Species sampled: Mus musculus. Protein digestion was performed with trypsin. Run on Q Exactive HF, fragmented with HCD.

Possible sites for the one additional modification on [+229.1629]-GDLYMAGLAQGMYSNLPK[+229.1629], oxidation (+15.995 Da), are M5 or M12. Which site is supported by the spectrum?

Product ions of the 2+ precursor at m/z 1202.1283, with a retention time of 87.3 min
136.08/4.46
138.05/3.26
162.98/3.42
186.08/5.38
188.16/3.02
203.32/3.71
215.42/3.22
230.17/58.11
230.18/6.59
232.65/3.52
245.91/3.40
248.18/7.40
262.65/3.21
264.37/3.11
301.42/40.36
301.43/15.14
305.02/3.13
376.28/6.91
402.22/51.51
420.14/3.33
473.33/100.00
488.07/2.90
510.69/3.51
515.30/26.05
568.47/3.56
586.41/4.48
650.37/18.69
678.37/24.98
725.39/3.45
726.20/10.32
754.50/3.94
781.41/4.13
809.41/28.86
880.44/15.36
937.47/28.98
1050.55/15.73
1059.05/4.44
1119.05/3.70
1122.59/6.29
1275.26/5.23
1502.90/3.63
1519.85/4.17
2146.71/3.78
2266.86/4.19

The modification lies on M12, hence [+229.1629]-GDLYMAGLAQGM[+15.9949]YSNLPK[+229.1629]. M12 accounts for b5 at 809.41, b7 at 937.47 and b8 at 1050.55, which M5 cannot do.

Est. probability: 0.99
Marked peaks: 376.28 is y1, 473.33 is y2, 586.41 is y3, 402.22 is b2, 515.30 is b3, 678.37 is b4, 809.41 is b5, 880.44 is b6, 937.47 is b7, 1050.55 is b8, 725.39 is y11-NH3^2, 650.37 is a4, 781.41 is a5, 136.08 is imm(Y), 230.17 is intact tag